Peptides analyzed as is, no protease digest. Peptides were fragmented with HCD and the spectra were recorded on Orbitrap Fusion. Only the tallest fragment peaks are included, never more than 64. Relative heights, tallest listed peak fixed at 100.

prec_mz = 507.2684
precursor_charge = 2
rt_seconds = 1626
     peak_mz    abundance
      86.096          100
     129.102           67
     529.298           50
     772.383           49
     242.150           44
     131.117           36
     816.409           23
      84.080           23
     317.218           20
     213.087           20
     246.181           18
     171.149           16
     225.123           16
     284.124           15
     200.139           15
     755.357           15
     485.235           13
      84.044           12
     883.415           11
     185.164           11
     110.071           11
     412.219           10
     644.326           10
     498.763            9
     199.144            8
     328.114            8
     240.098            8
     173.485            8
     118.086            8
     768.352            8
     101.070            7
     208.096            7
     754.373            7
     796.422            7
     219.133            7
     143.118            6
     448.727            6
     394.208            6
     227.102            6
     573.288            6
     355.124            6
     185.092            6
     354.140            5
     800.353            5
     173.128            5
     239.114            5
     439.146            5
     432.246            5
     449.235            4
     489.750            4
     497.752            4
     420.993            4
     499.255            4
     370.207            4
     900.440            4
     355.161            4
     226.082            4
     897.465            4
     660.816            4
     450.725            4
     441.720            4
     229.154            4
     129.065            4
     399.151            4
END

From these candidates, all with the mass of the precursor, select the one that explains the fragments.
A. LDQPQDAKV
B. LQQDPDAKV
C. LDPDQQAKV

B
Compare the matched b and y ions: 8 for A, 14 for B and 7 for C.

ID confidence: 0.99
Interpreted peaks: 84.044 = immonium Q-NH3 | 84.080 = immonium K-NH3 | 86.096 = immonium L/I | 101.070 = immonium Q | 118.086 = y1+ | 185.092 = internal DP-CO | 200.139 = internal AK | 213.087 = internal DP | 225.123 = b2-NH3+ | 229.154 = y2-NH3+ | 242.150 = b2+ | 246.181 = y2+ | 284.124 = internal PDA | 317.218 = y3+ | 328.114 = internal DPD | 370.207 = b3+ | 399.151 = internal DPDA | 412.219 = internal PDAK | 432.246 = y4+ | 441.720 = y8-H2O++ | 448.727 = b8++ | 450.725 = y8++ | 485.235 = b4+ | 529.298 = y5+ | 644.326 = y6+ | 754.373 = y7-H2O+ | 755.357 = y7-NH3+ | 768.352 = b7+ | 772.383 = y7+ | 883.415 = y8-NH3+ | 900.440 = y8+
Probable co-eluting peptide: VVDKPEQTV/2 at m/z 507.78, with 199.144 = b2+ | 219.133 = y2+ | 573.288 = y5+ | 796.422 = b7+ | 816.409 = y7+ | 897.465 = b8+